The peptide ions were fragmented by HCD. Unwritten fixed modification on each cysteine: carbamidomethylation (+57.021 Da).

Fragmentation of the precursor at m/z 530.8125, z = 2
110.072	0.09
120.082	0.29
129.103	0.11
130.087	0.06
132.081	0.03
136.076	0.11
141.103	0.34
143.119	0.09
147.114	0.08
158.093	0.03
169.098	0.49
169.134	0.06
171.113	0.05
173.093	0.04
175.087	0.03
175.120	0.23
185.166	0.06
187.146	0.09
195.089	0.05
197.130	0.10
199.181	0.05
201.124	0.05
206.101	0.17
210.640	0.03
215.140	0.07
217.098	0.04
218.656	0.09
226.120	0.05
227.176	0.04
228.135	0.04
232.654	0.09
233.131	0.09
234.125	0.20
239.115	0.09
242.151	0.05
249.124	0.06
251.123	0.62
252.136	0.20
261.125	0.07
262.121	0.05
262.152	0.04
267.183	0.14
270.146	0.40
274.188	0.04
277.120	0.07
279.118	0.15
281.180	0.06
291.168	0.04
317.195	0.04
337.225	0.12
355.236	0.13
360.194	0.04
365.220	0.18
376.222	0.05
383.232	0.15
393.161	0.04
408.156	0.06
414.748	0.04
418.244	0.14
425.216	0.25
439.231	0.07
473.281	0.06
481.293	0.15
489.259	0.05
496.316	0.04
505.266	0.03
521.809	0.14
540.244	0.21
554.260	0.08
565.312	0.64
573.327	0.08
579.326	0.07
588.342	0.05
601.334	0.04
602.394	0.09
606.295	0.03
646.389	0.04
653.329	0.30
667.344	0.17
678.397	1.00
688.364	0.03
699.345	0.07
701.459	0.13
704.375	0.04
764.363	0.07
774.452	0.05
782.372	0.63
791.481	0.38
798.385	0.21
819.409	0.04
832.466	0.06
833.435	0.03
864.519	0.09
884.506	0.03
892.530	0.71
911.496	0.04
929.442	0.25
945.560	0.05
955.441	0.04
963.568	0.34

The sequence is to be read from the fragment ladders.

Charge 2+ and m/z 530.8125 put the neutral mass of the precursor at 1059.610 Da.

The y series goes from the C-terminus, and its starting value is water plus a proton (19.018):
y1 175.120: +156.102 = R
y3 317.195: +142.075 = maybe A + A
y4 418.244: +101.049 = T
y5 565.312: +147.068 = F
y6 678.397: +113.085 = L/I
y7 791.481: +113.084 = L/I
y8 892.530: +101.049 = T
y9 963.568: +71.038 = A
From the last y ion to the intact peptide (MH+): 97.05 = P

b ions, from the N-terminus, starting at a proton (1.007):
b2 169.098: +168.091 = maybe A + P; order not shown
b3 270.146: +101.048 = T
b4 383.232: +113.086 = L/I
b5 496.316: +113.084 = L/I

Partial sequence: PATLLFT[gap 142.075]R. Mass does not tell L from I, so L stands for either.

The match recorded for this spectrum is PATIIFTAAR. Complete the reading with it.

The gap of 142.075 is AA, calculated 142.074.
The peptide's calculated mass is 1059.608 Da.

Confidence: 99%
Assigned peaks: 175.120 [y1] | 317.195 [y3] | 418.244 [y4] | 565.312 [y5] | 678.397 [y6] | 791.481 [y7] | 892.530 [y8] | 963.568 [y9] | 169.098 [b2] | 270.146 [b3] | 383.232 [b4] | 496.316 [b5] | 158.093 [y1-NH3] | 774.452 [y7-NH3] | 945.560 [y9-H2O] | 473.281 [y9-H2O^2] | 252.136 [b3-H2O] | 365.220 [b4-H2O] | 141.103 [a2] | 242.151 [a3] | 355.236 [a4] | 521.809 [precursor-H2O^2] | 173.093 [int AT] | 187.146 [int TI-CO] | 197.130 [int TI-H2O] | 199.181 [int II-CO] | 215.140 [int TI] | 227.176 [int II] | 249.124 [int FT] | 120.082 [F immonium]